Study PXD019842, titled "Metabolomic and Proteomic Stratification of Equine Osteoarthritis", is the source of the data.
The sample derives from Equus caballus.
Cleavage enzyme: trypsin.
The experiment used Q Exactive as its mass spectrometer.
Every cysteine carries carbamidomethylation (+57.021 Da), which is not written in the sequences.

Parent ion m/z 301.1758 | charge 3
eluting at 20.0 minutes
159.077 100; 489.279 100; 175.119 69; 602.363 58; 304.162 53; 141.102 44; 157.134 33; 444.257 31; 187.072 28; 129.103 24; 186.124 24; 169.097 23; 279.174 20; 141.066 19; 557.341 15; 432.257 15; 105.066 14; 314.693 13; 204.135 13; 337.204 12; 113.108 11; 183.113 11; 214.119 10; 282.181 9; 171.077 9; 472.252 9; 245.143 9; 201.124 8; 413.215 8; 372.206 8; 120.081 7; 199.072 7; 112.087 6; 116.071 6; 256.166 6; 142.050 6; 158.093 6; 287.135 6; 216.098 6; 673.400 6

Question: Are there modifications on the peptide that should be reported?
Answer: Nope.

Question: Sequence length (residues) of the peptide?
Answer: 8 residues in total.

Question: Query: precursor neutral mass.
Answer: First m/z − 1.00728, then × 3: 900.506 Da.

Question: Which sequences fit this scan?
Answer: LDAKAVER
Confidence in the match: 90%

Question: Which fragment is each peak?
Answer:
175.119	y1
602.363	y5
304.162	y2
337.204	y6^2
201.124	a2
112.087	immonium R-NH3
158.093	y1-NH3
287.135	y2-NH3
673.400	y6

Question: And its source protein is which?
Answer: Cytidine and dCMP deaminase domain-containing protein 1 (CDADC1, A0A9L0TKU2), residues 172 to 179 (other genes whose proteins hold it: 1).

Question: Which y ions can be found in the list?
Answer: y1, y2, y5 and y6.

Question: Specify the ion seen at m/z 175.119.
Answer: m/z 175.119 is assigned as y1, that is, the last residue (R), charge 1+.